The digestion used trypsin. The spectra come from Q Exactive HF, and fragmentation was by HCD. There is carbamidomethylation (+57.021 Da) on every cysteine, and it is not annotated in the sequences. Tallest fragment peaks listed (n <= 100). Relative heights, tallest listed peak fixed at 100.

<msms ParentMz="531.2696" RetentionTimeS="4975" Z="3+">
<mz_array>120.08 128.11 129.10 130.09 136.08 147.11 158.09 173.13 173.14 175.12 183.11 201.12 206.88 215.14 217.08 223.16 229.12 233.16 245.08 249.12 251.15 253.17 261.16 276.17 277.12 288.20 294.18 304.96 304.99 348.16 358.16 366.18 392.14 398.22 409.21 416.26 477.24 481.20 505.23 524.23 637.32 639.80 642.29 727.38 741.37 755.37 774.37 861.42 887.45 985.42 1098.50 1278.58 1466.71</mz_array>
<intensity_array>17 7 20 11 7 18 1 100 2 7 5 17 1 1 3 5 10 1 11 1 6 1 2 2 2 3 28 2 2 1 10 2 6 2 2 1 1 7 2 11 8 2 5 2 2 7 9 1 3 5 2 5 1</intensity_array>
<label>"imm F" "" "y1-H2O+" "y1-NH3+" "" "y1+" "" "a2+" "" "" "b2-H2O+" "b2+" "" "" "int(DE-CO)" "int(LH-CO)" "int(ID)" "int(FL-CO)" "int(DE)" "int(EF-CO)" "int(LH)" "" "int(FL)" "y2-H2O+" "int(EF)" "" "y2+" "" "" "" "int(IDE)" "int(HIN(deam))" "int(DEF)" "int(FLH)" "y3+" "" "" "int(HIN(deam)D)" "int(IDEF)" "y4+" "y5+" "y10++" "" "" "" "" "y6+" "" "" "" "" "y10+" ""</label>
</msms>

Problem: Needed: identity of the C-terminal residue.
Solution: K = lysine.

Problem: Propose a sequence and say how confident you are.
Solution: SIIDEFLHIN(deam)DFK (very high)

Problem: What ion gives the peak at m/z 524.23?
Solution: The m/z 524.23 peak is y4+, meaning the last 4 residues (NDFK), charge 1+.

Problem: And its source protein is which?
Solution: Eukaryotic translation initiation factor 4 gamma 3 (Eif4g3, Q80XI3), residues 1222 to 1234.

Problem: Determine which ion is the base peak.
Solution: m/z 173.13 = a2+; the first 2 residues (SI), charge 1+, minus CO.

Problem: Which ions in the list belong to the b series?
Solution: b2.